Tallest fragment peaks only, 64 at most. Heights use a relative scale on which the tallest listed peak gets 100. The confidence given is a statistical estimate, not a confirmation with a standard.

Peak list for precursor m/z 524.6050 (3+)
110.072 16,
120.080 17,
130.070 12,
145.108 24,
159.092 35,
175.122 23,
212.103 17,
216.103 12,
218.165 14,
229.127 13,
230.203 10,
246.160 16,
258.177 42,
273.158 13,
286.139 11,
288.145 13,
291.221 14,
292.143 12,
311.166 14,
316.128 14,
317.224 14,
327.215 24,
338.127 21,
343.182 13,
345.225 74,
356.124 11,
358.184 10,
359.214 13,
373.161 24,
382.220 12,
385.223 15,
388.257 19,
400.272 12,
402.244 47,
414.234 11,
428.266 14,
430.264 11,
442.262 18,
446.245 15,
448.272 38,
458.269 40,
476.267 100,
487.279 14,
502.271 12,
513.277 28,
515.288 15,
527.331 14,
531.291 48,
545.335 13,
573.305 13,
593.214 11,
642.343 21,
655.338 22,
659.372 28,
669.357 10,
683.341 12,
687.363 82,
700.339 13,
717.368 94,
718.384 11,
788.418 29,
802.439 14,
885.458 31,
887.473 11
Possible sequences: {"[iTRAQ4plex]-LSMPNPAWEGVAR": "confident"}
Monoisotopic mass: 1570.8048 Da
Precursor mass error: -7.4 ppm
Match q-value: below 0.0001
Protein's organism: Acidithiobacillus ferrooxidans
Precursor neutral mass: 1570.793 Da
Residues whose order the peaks leave open: L1-S2, P4-N5, G10-V11
Identified fragments:
y1 175.122
y2 246.160
y4 402.244
y5 531.291
y6 717.368
y7 788.418
y8 885.458
b2 345.225
b3 476.267
b5 687.363
y2-NH3 229.127
y4-NH3 385.223
y5-H2O 513.277
y6-NH3 700.339
b2-H2O 327.215
b5-H2O 669.357
a1 230.203
a3 448.272
a5 659.372
internal PN 212.103
internal EGV 286.139
internal WE 316.128
imm(W) 159.092
cleaved tag 145.108

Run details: The sample comes from Acidithiobacillus ferrooxidans ATCC 53993. Sample conditions: strain: ATCC 53993; material: cells; itraq mix: control (114), adapted to 100 mM CdSO4 (115), 60 min shock in 75 mM CdSO4 (116). Proteins were digested with trypsin. Instrument | TripleTOF 5600.